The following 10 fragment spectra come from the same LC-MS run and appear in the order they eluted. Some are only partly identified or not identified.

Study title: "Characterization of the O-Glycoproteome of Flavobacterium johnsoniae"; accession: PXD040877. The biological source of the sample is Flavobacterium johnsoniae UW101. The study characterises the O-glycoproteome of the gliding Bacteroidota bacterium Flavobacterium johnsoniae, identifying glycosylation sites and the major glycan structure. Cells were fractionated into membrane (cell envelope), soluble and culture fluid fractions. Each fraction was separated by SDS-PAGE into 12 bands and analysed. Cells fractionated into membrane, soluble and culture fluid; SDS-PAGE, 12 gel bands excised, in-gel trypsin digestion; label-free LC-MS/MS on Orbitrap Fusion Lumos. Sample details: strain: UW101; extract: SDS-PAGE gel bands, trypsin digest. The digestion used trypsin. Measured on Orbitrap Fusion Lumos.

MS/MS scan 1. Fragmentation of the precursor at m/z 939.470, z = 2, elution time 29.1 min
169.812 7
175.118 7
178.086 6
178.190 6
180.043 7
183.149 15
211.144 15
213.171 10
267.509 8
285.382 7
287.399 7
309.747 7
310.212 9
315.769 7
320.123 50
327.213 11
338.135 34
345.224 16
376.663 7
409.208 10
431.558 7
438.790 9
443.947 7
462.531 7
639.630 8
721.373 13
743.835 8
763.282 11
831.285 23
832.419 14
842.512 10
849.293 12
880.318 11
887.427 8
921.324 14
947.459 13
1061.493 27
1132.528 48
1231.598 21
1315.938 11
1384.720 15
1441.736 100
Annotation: y1 at 175.118, y7 at 832.419, y8 at 947.459, y9 at 1061.493, y10 at 1132.528, y11 at 1231.598, y13 at 1441.736, y13++ at 721.373, b3 at 338.135, b3-H2O at 320.123, int. PL-CO at 183.149, int. PL at 211.144, int. VPL at 310.212
Candidate peptides:
1) SSYVPLVANDSAENK[+57.0215]AR (70%)
2) SSYVPLVANDSAE[+57.0215]NKAR (5%)
The site of the modification is ambiguous.

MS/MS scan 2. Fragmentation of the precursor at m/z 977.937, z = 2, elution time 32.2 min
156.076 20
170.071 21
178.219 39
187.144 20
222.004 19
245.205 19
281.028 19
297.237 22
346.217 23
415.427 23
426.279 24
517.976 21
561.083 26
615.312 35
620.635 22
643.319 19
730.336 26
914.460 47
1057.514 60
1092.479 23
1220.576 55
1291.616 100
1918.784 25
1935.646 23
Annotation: y5 at 615.312, y6 at 730.336, y8 at 914.460, y9 at 1057.514, y10 at 1220.576, y11 at 1291.616
Candidate peptides:
1) SSM[+15.9949]DQVAYE[+14.0157]ALDTETHK (40%)

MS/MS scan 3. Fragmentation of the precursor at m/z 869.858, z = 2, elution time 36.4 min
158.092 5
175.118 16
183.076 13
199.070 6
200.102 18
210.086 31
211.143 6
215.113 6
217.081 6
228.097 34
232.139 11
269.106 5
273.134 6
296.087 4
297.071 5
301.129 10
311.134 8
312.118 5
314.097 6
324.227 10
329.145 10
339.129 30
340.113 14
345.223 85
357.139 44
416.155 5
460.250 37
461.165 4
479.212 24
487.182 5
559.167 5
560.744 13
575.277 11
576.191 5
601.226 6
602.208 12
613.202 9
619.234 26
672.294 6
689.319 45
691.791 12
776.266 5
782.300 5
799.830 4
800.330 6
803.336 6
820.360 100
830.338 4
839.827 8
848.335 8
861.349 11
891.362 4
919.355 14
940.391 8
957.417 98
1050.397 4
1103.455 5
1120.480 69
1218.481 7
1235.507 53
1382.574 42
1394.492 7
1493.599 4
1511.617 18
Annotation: y1 at 175.118, y2 at 232.139, y3 at 345.223, y4 at 460.250, y5 at 575.277, y6 at 689.319, y7 at 820.360, y8 at 957.417, y8++ at 479.212, y9 at 1120.480, y9++ at 560.744, y10 at 1235.507, y11 at 1382.574, y11++ at 691.791, y12 at 1511.617, y13++ at 799.830, b2 at 228.097, b3 at 357.139, b5 at 619.234, b6 at 782.300, b7 at 919.355, b8 at 1050.397, b11 at 1394.492, y1-NH3 at 158.092, y2-NH3 at 215.113, y6-NH3 at 672.294, y7-NH3 at 803.336, y8-NH3 at 940.391, y9-NH3 at 1103.455, y10-NH3 at 1218.481, y12-H2O at 1493.599, b2-H2O at 210.086, b3-H2O at 339.129, b3-NH3 at 340.113, b4-NH3 at 487.182, b5-H2O at 601.226, b5-NH3 at 602.208, a2 at 200.102, a3 at 329.145, a7 at 891.362, p-NH3++ at 861.349, int. SE-H2O at 199.070, int. SE at 217.081, int. HM at 269.106, int. YH-CO at 273.134, int. YH at 301.129, int. DYH at 416.155, y13++ isotope at 800.330
Candidate peptides:
1) [+26.0157]-NSEFDYHMNDDLGR (85%)
Calculated monoisotopic mass: 1737.7053 Da
Cleavages seen: 13 of 13
Protein match: 4Fe-4S ferredoxin, iron-sulfur binding domain protein (Fjoh_1635, A5FJF2)
Protein positions: 904-917
Species: Flavobacterium johnsoniae

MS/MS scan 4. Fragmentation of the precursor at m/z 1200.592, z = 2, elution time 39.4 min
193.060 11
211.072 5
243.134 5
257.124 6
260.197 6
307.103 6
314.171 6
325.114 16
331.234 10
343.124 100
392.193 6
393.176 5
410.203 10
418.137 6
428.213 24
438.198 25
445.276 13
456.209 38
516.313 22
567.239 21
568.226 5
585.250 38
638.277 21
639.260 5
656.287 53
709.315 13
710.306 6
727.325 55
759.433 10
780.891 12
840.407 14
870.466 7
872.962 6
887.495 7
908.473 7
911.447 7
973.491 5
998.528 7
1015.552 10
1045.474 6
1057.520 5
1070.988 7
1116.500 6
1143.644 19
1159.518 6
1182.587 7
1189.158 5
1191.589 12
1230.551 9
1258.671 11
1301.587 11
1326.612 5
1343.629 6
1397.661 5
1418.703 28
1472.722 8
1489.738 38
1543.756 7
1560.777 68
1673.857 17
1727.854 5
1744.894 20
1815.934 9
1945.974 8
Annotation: y2 at 260.197, y3 at 331.234, y4 at 445.276, y5 at 516.313, y8 at 759.433, y9 at 887.495, y10 at 1015.552, y11 at 1143.644, y12 at 1258.671, y13 at 1418.703, y14 at 1489.738, y15 at 1560.777, y15++ at 780.891, y16 at 1673.857, y17 at 1744.894, y18 at 1815.934, y18++ at 908.473, b3 at 343.124, b4 at 456.209, b5 at 585.250, b6 at 656.287, b7 at 727.325, b8 at 840.407, b9 at 911.447, b21++ at 1070.988, y9-NH3 at 870.466, y10-NH3 at 998.528, y14-NH3 at 1472.722, y15-NH3 at 1543.756, b2-H2O at 211.072, b3-H2O at 325.114, b4-H2O at 438.198, b5-H2O at 567.239, b5-NH3 at 568.226, b6-H2O at 638.277, b6-NH3 at 639.260, b7-H2O at 709.315, a4 at 428.213, p-H2O++ at 1191.589, int. IE at 243.134, int. QQ at 257.124, int. IEA at 314.171, int. AAC[+57.0215]D at 418.137
Candidate peptides:
1) [+42.0106]-EGNIEAAIAAC[+57.0215]DKQQGSVANAIK (90%)
Calculated monoisotopic mass: 2399.1751 Da
Cleavages seen: 17 of 22
Protein match: MotA/TolQ/ExbB proton channel (Fjoh_0493, A5FMP4)
Protein positions: 111-133
Species: Flavobacterium johnsoniae

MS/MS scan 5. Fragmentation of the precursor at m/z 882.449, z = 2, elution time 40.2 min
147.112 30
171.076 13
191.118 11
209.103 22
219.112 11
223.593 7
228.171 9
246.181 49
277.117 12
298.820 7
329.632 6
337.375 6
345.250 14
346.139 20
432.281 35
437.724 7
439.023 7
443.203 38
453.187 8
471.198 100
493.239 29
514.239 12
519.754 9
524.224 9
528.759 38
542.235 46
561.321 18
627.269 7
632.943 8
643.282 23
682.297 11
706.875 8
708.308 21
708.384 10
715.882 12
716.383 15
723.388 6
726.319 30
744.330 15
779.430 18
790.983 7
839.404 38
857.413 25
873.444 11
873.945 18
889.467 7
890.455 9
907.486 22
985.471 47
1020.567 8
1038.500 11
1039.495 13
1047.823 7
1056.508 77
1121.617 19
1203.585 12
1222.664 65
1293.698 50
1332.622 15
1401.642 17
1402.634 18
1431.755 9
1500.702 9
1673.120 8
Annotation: y1 at 147.112, y2 at 246.181, y3 at 345.250, y4 at 432.281, y5 at 561.321, y6 at 708.384, y7 at 779.430, y8 at 907.486, y9 at 1020.567, y10 at 1121.617, y11 at 1222.664, y12 at 1293.698, y13++ at 715.882, b2 at 171.076, b4 at 471.198, b5 at 542.235, b6 at 643.282, b7 at 744.330, b8 at 857.413, b9 at 985.471, b9++ at 493.239, b10 at 1056.508, b10++ at 528.759, b11 at 1203.585, b12 at 1332.622, y2-H2O at 228.171, y8-H2O at 889.467, y8-NH3 at 890.455, y13-H2O++ at 706.875, b4-H2O at 453.187, b5-H2O at 524.224, b7-H2O at 726.319, b8-H2O at 839.404, b10-H2O at 1038.500, b10-H2O++ at 519.754, b13-H2O at 1401.642, b13-NH3 at 1402.634, b14-H2O at 1500.702, a4 at 443.203, a5 at 514.239, p-H2O++ at 873.444, p-NH3++ at 873.945, int. AF-CO at 191.118, int. HA at 209.103, int. AF at 219.112, int. FE at 277.117, y13++ isotope at 716.383, b10-H2O isotope at 1039.495
Candidate peptides:
1) [+26.0157]-SGYHATTIQAFESVVK (85%)
Calculated monoisotopic mass: 1762.8890 Da
Cleavages seen: 14 of 15
Protein match: Aminopeptidase N (Fjoh_1551, A5FJN6)
Protein positions: 600-615
Species: Flavobacterium johnsoniae

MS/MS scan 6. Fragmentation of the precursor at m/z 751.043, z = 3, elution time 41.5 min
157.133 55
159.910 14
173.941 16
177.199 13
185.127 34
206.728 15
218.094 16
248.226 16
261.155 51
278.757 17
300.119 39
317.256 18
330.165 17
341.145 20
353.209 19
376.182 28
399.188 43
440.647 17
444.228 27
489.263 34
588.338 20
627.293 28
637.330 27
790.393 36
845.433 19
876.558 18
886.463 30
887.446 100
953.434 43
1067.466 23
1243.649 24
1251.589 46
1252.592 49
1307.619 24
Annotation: y2 at 261.155, y3 at 376.182, y4 at 489.263, y5 at 588.338, y7 at 790.393, y8 at 887.446, y8++ at 444.228, b2 at 185.127, b6 at 637.330, b12 at 1251.589, a2 at 157.133, int. PSD at 300.119, int. PSDV at 399.188, int. PSDVLN[+0.9840] at 627.293, b12 isotope at 1252.592
Candidate peptides:
1) ALDSLHLGSQDNLPSDVLN[+0.9840]NK (85%)
Calculated monoisotopic mass: 2250.1128 Da
Cleavages seen: 9 of 20
Protein match: DUF2723 domain-containing protein (Fjoh_1626, A5FJG8)
Protein positions: 549-569
Species: Flavobacterium johnsoniae

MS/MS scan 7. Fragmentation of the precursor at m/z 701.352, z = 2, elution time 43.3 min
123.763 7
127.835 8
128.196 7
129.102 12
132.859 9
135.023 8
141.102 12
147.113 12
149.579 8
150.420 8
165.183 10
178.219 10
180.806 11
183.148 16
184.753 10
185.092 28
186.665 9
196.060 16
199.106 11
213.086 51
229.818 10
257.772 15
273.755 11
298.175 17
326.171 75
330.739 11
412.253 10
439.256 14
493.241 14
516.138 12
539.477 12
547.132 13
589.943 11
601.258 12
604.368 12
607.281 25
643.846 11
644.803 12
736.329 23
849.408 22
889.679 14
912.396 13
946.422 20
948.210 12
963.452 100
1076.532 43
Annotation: y1 at 147.113, y3 at 493.241, y4 at 607.281, y5 at 736.329, y6 at 849.408, y7 at 963.452, y8 at 1076.532, y10++ at 643.846, b2 at 213.086, b3 at 326.171, b4 at 439.256, y1-H2O at 129.102, y7-NH3 at 946.422, a2 at 185.092, a3 at 298.175
Candidate peptides:
1) DPIINLENW[+31.9898]QK (90%)
Calculated monoisotopic mass: 1400.6936 Da
Cleavages seen: 9 of 10
Protein match: SprT (sprT, A5FJX0)
Protein positions: 28-38
Species: Flavobacterium johnsoniae

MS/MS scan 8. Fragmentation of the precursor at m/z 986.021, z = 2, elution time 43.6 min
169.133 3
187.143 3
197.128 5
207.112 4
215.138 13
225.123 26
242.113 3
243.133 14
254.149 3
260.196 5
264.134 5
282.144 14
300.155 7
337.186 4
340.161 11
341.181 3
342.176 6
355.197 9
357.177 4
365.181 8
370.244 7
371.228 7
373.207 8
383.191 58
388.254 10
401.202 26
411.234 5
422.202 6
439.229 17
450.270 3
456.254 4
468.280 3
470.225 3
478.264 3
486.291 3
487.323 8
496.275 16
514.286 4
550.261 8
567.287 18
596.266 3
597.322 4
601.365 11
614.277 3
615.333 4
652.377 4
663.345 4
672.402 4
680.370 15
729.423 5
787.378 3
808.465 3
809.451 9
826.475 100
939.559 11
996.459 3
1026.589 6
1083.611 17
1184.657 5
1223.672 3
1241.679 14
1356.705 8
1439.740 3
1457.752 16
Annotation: y2 at 260.196, y3 at 388.254, y4 at 487.323, y5 at 601.365, y6 at 672.402, y7 at 729.423, y8 at 826.475, y9 at 939.559, y10 at 1026.589, y11 at 1083.611, y12 at 1184.657, y13 at 1241.679, y14 at 1356.705, y15 at 1457.752, b2 at 243.133, b3 at 300.155, b4 at 401.202, b5 at 514.286, b6 at 615.333, b8 at 787.378, y3-H2O at 370.244, y3-NH3 at 371.228, y8-NH3 at 809.451, y13-H2O at 1223.672, y15-H2O at 1439.740, b2-H2O at 225.123, b3-H2O at 282.144, b4-H2O at 383.191, b5-H2O at 496.275, b6-H2O at 597.322, a2 at 215.138, a4 at 373.207, a5 at 486.291, int. PGAN at 340.161, int. NVQ at 342.176, int. GSLP at 355.197, int. PGANV at 439.229, int. PGANVQ at 567.287
Candidate peptides:
1) [+42.0106]-VTGTITDGTGSLPGANVQIK (85%)
Calculated monoisotopic mass: 1970.0320 Da
Cleavages seen: 17 of 19
Protein match: SusC-like TonB-dependent receptor (Fjoh_0736, A5FLZ8)
Protein positions: 26-45
Species: Flavobacterium johnsoniae

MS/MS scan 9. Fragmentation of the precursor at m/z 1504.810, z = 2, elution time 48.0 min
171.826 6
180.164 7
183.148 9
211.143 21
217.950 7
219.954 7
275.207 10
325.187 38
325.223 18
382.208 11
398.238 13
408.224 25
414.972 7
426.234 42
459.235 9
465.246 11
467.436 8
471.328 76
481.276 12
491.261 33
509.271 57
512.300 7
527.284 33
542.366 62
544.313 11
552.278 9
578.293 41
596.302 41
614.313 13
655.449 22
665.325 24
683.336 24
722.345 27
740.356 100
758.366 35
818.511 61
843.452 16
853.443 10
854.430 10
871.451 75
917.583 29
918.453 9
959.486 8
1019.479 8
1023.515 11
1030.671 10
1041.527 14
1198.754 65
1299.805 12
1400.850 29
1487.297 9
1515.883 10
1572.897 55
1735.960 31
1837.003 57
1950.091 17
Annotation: y2 at 275.207, y4 at 471.328, y5 at 542.366, y6 at 655.449, y7 at 818.511, y8 at 917.583, y9 at 1030.671, y11 at 1198.754, y12 at 1299.805, y13 at 1400.850, y14 at 1515.883, y15 at 1572.897, y16 at 1735.960, y17 at 1837.003, y18 at 1950.091, b2 at 211.143, b3 at 325.187, b4 at 426.234, b5 at 527.284, b6 at 614.313, b8 at 758.366, b9 at 871.451, b4-H2O at 408.224, b5-H2O at 509.271, b6-H2O at 596.302, b7-H2O at 683.336, b8-H2O at 740.356, b9-H2O at 853.443, b9-NH3 at 854.430, b11-H2O at 1041.527, a2 at 183.148, a4 at 398.238, a9 at 843.452, int. PVK at 325.223, int. PALVY at 544.313
Candidate peptides:
1) [+26.0157]-LANTTSSGISTITYGDTTPALVYIAPVKK (90%)
Calculated monoisotopic mass: 3007.6118 Da
Cleavages seen: 22 of 28
Protein match: Hypothetical lipoprotein (Fjoh_0405, A5FMX3)
Protein positions: 164-192
Species: Flavobacterium johnsoniae

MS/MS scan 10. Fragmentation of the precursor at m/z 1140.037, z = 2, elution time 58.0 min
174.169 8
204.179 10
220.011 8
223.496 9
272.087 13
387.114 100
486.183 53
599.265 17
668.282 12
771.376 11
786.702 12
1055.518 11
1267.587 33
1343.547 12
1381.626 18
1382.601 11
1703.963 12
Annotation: y9 at 1055.518, y11 at 1267.587, y12 at 1381.626, b3 at 272.087, b4 at 387.114, b5 at 486.183, b6 at 599.265, b7-H2O at 668.282
Candidate peptides:
1) [+42.0106]-DGGDVISLVNPDDYEGMTVLK (40%)